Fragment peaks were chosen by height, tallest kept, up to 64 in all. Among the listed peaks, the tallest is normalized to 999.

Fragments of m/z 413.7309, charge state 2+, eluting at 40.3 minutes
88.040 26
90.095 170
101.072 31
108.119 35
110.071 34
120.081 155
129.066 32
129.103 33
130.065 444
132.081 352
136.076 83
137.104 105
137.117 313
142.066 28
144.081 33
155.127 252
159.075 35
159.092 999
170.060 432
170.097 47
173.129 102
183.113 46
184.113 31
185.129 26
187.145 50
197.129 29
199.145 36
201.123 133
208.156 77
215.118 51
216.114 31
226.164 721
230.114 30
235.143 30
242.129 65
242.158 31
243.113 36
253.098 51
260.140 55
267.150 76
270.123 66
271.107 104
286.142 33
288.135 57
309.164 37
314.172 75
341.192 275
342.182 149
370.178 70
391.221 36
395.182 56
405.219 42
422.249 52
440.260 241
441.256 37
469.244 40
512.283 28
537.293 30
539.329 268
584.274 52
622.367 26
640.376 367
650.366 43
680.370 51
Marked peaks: 155.127 y_1 | 226.164 y_2 | 539.329 y_5 | 640.376 y_6 | 288.135 b_2 | 137.117 y_1-H2O | 622.367 y_6-H2O | 270.123 b_2-H2O | 260.140 a_2 | 405.219 precursor-NH3++ | 314.172 internal EAI | 159.092 imm. W
Best hit: WTEAIAK[Label:13C(6)15N(2)]
Conf.: secure, 98%
Mods: a heavy SILAC label on K7; Monoisotopic mass: 825.4476 Da; Error: -0.4 ppm; Cleavages seen: 4 of 6; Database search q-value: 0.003; Protein match: Arf-GAP with Rho-GAP domain, ANK repeat and PH domain-containing protein 2 (ARAP2, Q8WZ64); Protein positions: 994-1000; Protein's organism: Homo sapiens; Neutral mass: 825.447 Da

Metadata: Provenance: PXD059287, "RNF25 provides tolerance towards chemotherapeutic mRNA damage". The biological source of the sample is Homo sapiens. Sample conditions: strain: HAP1; material: cells; dose: 5 µM; time: 4 hours; extract: diGly (ubiquitin remnant) peptide enrichment. Protease for the digest: trypsin. Instrument used: Q Exactive Plus. Fragmentation used: HCD.